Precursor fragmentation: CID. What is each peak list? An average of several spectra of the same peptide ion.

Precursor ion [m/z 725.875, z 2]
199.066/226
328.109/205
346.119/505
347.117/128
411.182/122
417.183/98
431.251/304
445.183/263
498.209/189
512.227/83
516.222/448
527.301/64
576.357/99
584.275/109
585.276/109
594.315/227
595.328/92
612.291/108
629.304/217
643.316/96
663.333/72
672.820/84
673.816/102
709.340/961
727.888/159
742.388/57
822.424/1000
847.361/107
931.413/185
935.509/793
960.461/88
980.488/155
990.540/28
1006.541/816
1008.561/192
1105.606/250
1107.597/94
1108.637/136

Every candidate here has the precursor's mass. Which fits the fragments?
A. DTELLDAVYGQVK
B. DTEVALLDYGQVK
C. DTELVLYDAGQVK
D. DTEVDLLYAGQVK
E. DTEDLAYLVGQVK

Choose B, DTEVALLDYGQVK. Matched b and y ions: 4 for A, 12 for B, 3 for C, 5 for D and 3 for E.

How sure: secure
Marked peaks: 431.251 is y4 | 594.315 is y5 +Y | 709.340 is y6 +D | 822.424 is y7 +L | 935.509 is y8 +L | 1006.541 is y9 +A | 1105.606 is y10 +V | 346.119 is b3 +DTE | 445.183 is b4 +V | 516.222 is b5 +A | 629.304 is b6 +L | 742.388 is b7 +L | 199.066 is b2-H2O | 328.109 is b3-H2O | 498.209 is b5-H2O | 347.117 is b3 isotope | 595.328 is y5 isotope